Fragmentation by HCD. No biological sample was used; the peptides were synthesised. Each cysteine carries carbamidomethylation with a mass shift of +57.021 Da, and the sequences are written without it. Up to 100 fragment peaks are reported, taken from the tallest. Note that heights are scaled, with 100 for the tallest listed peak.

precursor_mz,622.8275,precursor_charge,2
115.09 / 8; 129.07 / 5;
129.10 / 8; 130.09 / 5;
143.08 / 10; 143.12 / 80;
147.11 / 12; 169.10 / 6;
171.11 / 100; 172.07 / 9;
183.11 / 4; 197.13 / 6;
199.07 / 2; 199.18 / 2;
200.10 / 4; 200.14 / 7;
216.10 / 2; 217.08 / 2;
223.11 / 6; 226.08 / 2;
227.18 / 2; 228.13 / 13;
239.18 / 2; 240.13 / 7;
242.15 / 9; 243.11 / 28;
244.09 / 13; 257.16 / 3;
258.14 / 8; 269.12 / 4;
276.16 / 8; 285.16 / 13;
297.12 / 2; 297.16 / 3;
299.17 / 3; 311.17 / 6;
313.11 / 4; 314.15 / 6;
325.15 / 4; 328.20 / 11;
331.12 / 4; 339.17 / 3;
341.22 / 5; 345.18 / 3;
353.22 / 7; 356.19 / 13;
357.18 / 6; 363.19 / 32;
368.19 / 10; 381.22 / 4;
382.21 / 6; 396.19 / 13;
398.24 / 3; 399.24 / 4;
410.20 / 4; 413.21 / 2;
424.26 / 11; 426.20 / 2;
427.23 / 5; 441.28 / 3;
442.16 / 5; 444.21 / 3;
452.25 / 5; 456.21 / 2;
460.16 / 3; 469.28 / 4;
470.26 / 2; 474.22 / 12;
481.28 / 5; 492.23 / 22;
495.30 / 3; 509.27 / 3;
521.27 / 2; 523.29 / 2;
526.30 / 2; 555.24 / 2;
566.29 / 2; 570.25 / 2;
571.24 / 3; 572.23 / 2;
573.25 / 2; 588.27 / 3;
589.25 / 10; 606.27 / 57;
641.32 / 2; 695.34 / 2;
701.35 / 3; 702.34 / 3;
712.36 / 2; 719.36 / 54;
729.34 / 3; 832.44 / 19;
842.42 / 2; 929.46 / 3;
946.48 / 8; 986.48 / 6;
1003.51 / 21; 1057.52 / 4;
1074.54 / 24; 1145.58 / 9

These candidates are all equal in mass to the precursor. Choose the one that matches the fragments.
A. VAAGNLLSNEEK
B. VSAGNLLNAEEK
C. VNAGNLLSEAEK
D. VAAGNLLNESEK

It is D, VAAGNLLNESEK.

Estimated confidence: 99%
Ions assigned:
* 147.11 = y1 +K
* 276.16 = y2 +E
* 363.19 = y3 +S
* 492.23 = y4 +E
* 606.27 = y5 +N
* 719.36 = y6 +L
* 832.44 = y7 +L
* 946.48 = y8 +N
* 1003.51 = y9 +G
* 1074.54 = y10 +A
* 1145.58 = y11 +A
* 171.11 = b2 +VA
* 242.15 = b3 +A
* 299.17 = b4 +G
* 413.21 = b5 +N
* 526.30 = b6 +L
* 129.10 = y1-H2O
* 130.09 = y1-NH3
* 258.14 = y2-H2O
* 345.18 = y3-H2O
* 474.22 = y4-H2O
* 588.27 = y5-H2O
* 589.25 = y5-NH3
* 701.35 = y6-H2O
* 702.34 = y6-NH3
* 929.46 = y8-NH3
* 986.48 = y9-NH3
* 1057.52 = y10-NH3
* 396.19 = b5-NH3
* 509.27 = b6-NH3
* 143.12 = a2
* 115.09 = internal-AA-CO
* 129.07 = internal-AG
* 143.08 = internal-AA
* 172.07 = internal-GN
* 199.07 = internal-ES-H2O
* 199.18 = internal-LL-CO
* 200.10 = internal-AAG
* 200.14 = internal-NL-CO
* 216.10 = internal-NE-CO
* 217.08 = internal-ES
* 226.08 = internal-NE-H2O
* 227.18 = internal-LL
* 228.13 = internal-NL
* 243.11 = internal-AGN
* 244.09 = internal-NE
* 285.16 = internal-GNL
* 313.11 = internal-NES-H2O
* 314.15 = internal-AAGN
* 331.12 = internal-NES
* 339.17 = internal-LNE-H2O
* 341.22 = internal-NLL
* 356.19 = internal-AGNL
* 357.18 = internal-LNE
* 398.24 = internal-GNLL
* 444.21 = internal-LNES
* 460.16 = internal-NESE
* 470.26 = internal-LLNE